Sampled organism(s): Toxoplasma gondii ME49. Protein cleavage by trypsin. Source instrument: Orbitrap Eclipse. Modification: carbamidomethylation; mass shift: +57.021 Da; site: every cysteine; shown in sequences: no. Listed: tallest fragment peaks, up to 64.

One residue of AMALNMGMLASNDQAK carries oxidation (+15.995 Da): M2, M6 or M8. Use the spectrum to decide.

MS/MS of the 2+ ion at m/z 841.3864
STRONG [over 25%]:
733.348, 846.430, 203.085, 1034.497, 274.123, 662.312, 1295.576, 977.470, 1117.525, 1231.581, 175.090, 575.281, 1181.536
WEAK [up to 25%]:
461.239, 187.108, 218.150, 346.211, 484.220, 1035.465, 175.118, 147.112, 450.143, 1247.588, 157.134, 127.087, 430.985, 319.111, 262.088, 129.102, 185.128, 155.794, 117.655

On the basis of y9 at 977.470 and y10 at 1034.497, the site that fits is M6, not M8. The site that agrees with b2 at 203.085, b3 at 274.123 and y12 at 1295.576 is M6 and not M2. The peptide is AMALNM(+15.99)GMLASNDQAK; the site is M6.

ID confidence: 0.99
Peak assignments: 147.112: y1 | 218.150: y2 | 346.211: y3 | 461.239: y4 | 575.281: y5 | 662.312: y6 | 733.348: y7 | 846.430: y8 | 977.470: y9 | 1034.497: y10 | 1181.536: y11 | 1295.576: y12 | 203.085: b2 | 274.123: b3 | 129.102: y1-H2O | 1231.581: y12-CH4SO | 484.220: b5-NH3 | 175.090: a2 | 157.134: int AL-CO | 185.128: int AL | 262.088: int NM(+15.99) | 319.111: int NM(+15.99)G